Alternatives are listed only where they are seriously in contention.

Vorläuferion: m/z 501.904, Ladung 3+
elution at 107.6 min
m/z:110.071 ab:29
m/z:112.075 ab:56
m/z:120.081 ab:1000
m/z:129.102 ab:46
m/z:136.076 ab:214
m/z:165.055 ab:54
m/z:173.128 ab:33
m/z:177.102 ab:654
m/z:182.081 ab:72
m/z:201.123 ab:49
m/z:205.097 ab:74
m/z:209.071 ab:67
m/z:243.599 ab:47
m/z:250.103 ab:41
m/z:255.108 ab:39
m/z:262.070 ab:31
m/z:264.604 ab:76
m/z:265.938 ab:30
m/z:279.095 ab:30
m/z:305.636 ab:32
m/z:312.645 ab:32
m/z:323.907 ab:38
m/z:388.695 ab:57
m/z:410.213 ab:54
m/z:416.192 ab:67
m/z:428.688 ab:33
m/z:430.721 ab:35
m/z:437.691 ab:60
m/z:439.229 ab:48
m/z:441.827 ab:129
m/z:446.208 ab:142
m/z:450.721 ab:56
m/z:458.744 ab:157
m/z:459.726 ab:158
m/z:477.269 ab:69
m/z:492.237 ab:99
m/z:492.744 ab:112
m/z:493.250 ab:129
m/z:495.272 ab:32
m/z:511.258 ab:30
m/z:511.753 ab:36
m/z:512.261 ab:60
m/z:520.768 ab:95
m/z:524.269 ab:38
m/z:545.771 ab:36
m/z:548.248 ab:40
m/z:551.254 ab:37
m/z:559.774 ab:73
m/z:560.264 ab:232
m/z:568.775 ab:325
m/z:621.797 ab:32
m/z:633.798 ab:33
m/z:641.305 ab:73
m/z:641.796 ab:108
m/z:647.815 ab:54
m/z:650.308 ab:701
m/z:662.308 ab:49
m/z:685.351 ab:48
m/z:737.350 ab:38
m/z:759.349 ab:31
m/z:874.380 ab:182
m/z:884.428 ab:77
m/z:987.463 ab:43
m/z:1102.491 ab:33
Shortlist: {"GFGSDRFGRDLNY": "99%"}
Modified residues: none; Formula: C66H94N20O21; Observed mass: 1502.690 Da
Ions assigned: {"182.081": "y(1) +Y", "884.428": "y(7)", "520.768": "y(8) 2+ +R", "621.797": "y(10) 2+ +SD", "650.308": "y(11) 2+ +G", "205.097": "b(2) +GF", "548.248": "b(10) 2+", "279.095": "y(2)-NH3", "641.305": "y(11)-H2O 2+", "641.796": "y(11)-NH3 2+", "177.102": "a(2)", "416.192": "internal-GSDR", "120.081": "imm F", "136.076": "imm Y"}

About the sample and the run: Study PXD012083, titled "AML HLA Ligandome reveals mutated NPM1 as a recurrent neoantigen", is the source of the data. Sample source (organism): Homo sapiens. Conditions of this sample: material: peripheral blood mononuclear cells; clinical group: acute myeloid leukemia; extract: HLA-bound peptides (immunoprecipitation). Peptides analyzed as is, no protease digest. Spectra were acquired by HCD fragmentation.